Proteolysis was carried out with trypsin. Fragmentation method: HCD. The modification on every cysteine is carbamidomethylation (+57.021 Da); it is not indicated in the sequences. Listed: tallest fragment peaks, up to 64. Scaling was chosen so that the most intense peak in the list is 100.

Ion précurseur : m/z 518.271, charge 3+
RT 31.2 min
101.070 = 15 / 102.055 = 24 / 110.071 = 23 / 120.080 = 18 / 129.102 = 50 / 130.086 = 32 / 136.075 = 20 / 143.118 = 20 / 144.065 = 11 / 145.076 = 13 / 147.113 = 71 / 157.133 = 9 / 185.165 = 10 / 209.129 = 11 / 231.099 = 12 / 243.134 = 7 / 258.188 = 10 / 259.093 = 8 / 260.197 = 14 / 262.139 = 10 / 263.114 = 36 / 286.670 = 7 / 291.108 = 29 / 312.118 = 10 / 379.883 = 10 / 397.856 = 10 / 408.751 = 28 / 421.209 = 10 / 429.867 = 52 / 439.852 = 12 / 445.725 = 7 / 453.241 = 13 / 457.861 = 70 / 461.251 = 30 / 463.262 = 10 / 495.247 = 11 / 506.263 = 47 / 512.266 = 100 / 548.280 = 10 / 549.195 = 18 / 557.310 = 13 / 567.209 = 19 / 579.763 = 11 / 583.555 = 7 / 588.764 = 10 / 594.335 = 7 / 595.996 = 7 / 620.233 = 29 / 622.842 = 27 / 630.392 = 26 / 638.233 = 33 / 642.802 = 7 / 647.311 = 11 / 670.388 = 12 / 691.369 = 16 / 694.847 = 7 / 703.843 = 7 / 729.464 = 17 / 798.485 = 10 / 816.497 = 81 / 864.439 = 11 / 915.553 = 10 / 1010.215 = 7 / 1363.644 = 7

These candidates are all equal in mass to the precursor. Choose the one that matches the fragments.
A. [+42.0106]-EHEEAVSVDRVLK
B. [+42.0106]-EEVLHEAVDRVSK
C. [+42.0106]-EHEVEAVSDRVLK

Answer A: [+42.0106]-EHEEAVSVDRVLK.

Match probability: 99%
Annotation:
ion	m/z
parent-H2O^3	512.27
y7	816.50
y1	147.11
y1-H2O	129.10
b5	638.23
y1-NH3	130.09
y12^3	461.25
b5-H2O	620.23
b2-H2O	291.11
y7^2	408.75
y11^2	622.84
y5	630.39
immonium E	102.06
immonium H	110.07
b4	567.21
b4-H2O	549.20
y6	729.46
y12^2	691.37
y2	260.20
internal EE-CO	231.10
a1	144.07
b11^2	647.31
y8	915.55
b10-H2O^2	588.76
y7-H2O	798.49
y4^2	258.19
internal EE	259.09
b12-H2O^2	694.85
b12^2	703.84